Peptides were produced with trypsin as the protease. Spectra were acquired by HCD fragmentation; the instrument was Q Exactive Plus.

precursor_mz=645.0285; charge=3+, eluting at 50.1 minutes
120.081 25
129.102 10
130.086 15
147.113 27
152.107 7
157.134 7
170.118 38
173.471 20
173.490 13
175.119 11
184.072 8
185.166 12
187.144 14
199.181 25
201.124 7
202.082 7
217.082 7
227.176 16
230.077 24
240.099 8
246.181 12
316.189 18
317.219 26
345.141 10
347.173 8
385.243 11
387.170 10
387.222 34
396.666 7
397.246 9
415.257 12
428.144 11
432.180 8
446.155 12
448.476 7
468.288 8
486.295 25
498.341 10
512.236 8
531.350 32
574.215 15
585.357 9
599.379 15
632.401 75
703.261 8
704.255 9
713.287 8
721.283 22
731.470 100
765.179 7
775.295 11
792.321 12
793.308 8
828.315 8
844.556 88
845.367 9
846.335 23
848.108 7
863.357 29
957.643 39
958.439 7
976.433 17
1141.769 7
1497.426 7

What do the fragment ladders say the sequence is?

The precursor appears at m/z 645.0285 with charge 3+; its neutral mass is 1932.064 Da.

y series, C-terminal residue first, counted from water plus a proton (19.018):
y1 147.113: +128.095 = K
y2 246.181: +99.068 = V
y3 317.219: +71.038 = A
y(n) 531.350: +214.131 = perhaps L/I + T (order unknown)
y(n) 632.401: +101.051 = T
y(n) 731.470: +99.069 = V
y(n) 844.556: +113.086 = L/I
y(n) 957.643: +113.087 = L/I
y(n) 1141.769: +184.126 = perhaps A + L/I (order unknown)
From the final y ion to the whole peptide (MH+): 791.30 = a gap, not read here

For the b series, read from the N-terminus and start from a proton (1.007):
b2 230.077: +229.070 = perhaps D + N (order unknown)
b4 446.155: +216.078 = perhaps D + T, or E + S (order unknown)
b5 574.215: +128.060 = Q
b6 721.283: +147.068 = F
b7 792.321: +71.038 = A
b8 863.357: +71.036 = A
b9 976.433: +113.076 = L/I

These steps get as far as [gap 229.070][gap 216.078]QFAALLLVT[gap 214.131]AVK, leaving the gaps open. Each L may be isoleucine.

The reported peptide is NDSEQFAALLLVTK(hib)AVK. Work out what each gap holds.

229.070 = ND (calculated 229.070)
216.078 = SE (calculated 216.075)
214.131 = K(hib) (calculated 214.132)
The whole peptide comes to 1932.057 Da, against 1932.064 measured.

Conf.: high
Fragment matches: 120.08 [imm F]; 129.10 [y1-H2O]; 130.09 [y1-NH3]; 147.11 [y1]; 199.18 [int(LL-CO)]; 201.12 [int(VT)]; 202.08 [a2]; 217.08 [int(SE)]; 227.18 [int(LL)]; 230.08 [b2]; 246.18 [y2]; 316.19 [int(TK(hib))]; 317.22 [y3]; 345.14 [int(SEQ)]; 347.17 [int(QFA)]; 397.25 [int(VTK(hib)-H2O)]; 415.26 [int(VTK(hib))]; 428.14 [b4-H2O]; 446.16 [b4]; 486.30 [int(VTK(hib)A)]; 531.35 [y4]; 574.22 [b5]; 632.40 [y5]; 704.26 [b6-NH3]; 721.28 [b6]; 731.47 [y6]; 775.30 [b7-NH3]; 792.32 [b7]; 844.56 [y7]; 846.34 [b8-NH3]; 863.36 [b8]; 957.64 [y8]; 958.44 [b9-H2O]; 976.43 [b9]; 1141.77 [y10]